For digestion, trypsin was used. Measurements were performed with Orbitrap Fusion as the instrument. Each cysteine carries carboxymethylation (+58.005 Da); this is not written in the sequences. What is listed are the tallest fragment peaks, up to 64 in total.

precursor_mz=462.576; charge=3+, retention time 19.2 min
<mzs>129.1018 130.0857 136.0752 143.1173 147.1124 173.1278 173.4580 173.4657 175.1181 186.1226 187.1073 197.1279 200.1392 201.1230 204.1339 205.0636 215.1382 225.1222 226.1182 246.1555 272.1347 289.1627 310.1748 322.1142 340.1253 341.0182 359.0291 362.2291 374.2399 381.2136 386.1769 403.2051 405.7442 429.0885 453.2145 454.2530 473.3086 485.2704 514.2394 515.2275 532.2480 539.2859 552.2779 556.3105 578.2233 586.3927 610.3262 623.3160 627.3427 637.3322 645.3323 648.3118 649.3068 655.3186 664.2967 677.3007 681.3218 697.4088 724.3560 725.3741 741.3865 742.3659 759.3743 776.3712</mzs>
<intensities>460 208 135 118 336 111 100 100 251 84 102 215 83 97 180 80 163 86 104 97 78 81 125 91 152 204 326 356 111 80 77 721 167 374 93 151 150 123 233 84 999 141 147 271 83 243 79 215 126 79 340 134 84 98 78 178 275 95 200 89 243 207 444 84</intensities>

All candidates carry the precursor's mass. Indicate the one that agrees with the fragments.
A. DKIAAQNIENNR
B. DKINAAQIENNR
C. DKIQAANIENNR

Chosen: C (DKIQAANIENNR). The counts of b and y ions that match are 8 for A, 6 for B and 10 for C.

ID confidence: almost certain
Peak assignments: 532.2480: y4; 403.2051: y3; 759.3743: y6; 645.3323: y5; 556.3105: b5; 175.1181: y1; 741.3865: b7; 514.2394: y4-H2O; 724.3560: b7-NH3; 539.2859: b5-NH3; 627.3427: b6; 485.2704: b4; 226.1182: b2-H2O; 515.2275: y4-NH3; 289.1627: y2; 610.3262: b6-NH3; 272.1347: y2-NH3; 386.1769: y3-NH3